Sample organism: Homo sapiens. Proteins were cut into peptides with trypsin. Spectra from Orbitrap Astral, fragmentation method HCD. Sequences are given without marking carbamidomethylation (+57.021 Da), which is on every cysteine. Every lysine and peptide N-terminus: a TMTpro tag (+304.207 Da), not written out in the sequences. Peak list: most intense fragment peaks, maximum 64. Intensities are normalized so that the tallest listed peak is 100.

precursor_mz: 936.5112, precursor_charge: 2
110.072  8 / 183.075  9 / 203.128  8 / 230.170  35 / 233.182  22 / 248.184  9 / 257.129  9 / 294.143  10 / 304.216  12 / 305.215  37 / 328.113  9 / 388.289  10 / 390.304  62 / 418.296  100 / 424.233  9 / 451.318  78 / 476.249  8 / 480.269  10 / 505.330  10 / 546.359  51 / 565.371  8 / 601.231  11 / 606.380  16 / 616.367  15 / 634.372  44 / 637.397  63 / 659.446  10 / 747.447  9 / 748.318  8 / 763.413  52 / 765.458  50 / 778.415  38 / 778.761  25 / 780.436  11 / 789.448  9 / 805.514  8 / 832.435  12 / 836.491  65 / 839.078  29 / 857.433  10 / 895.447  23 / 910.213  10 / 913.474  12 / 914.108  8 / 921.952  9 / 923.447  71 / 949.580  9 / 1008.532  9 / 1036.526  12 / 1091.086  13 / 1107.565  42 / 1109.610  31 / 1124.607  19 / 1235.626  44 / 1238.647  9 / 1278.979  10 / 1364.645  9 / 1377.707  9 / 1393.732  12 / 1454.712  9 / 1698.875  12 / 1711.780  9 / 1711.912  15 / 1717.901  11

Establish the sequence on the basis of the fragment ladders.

Precursor neutral mass is 1871.008 Da (m/z 936.5112, charge state 2+).

Here is the y series, read from the C-terminus and starting from water plus a proton (19.018):
y1 451.318: +432.300 = K(+304.21)
y2 637.397: +186.079 = W
y3 765.458: +128.061 = Q
y4 836.491: +71.033 = A
y5 949.580: +113.089 = L/I
y6 1109.610: +160.030 = C(+57.02)
y7 1238.647: +129.037 = E
y9 1454.712: +216.065 = possibly D + T, or E + S
MH+ exceeds the last y ion by 417.30, corresponding to L/I with the terminal +304.21

From a start of one proton (1.007), the b ions read from the N-terminal end:
b1 418.296: +417.289 = L/I with the terminal +304.21
b2 505.330: +87.034 = S
b3 634.372: +129.042 = E
b4 763.413: +129.041 = E
b5 923.447: +160.034 = C(+57.02)
b6 1036.526: +113.079 = L/I
b7 1107.565: +71.039 = A
b8 1235.626: +128.061 = Q
Going from the last b ion to the whole peptide (MH+ minus water): 618.38 = possibly K(+304.21) + W

ISEECIAQWK matches; calculated mass 1871.011 Da. Telling L from I takes more than these masses.

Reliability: 99%
Peaks accounted for: 418.296: b1 | 451.318: y1 | 923.447: b5 | 836.491: y4 | 637.397: y2 | 390.304: a1 | 763.413: b4 | 765.458: y3 | 634.372: b3 | 1235.626: b8 | 1107.565: b7 | 305.215: intact tag | 1109.610: y6 | 895.447: a5 | 606.380: a3 | 616.367: b3-18 | 1036.526: b6 | 505.330: b2 | 949.580: y5 | 1008.532: a6 | 1454.712: y9 | 747.447: y3-18 | 1238.647: y7